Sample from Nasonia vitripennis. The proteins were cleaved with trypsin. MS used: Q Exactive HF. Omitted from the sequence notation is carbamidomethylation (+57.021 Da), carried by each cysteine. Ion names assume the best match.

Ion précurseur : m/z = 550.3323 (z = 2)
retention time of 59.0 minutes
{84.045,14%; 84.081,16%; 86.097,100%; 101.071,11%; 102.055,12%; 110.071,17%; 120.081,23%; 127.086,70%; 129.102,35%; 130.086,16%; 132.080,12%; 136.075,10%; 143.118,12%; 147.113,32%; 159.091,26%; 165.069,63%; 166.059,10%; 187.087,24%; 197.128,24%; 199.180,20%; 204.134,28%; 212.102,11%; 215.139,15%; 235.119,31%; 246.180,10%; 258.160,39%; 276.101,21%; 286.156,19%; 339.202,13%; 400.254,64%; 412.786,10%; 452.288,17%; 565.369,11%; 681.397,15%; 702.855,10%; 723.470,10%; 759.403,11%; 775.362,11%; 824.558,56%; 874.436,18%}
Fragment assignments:
ion	m/z
y1	147.113
y7	824.558
y7^2	412.786
b2	276.101
y1-18	129.102
y1-17	130.086
b2-64	212.102
internal-PQI	339.202
internal-PQII	452.288
internal-PQIIL	565.369
immonium Q-17	84.045
immonium K-17	84.081
immonium L/I	86.097
immonium Q	101.071
Sequence: M(+15.99)QPQIILLK - 90%
Molecular formula: C50H90N12O13S | Mass error: +2.7 ppm | Bond coverage: 2 of 8 | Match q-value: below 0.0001 | Precursor neutral mass: 1098.650 Da | Order not shown by the fragments: M1-Q2, P3-L8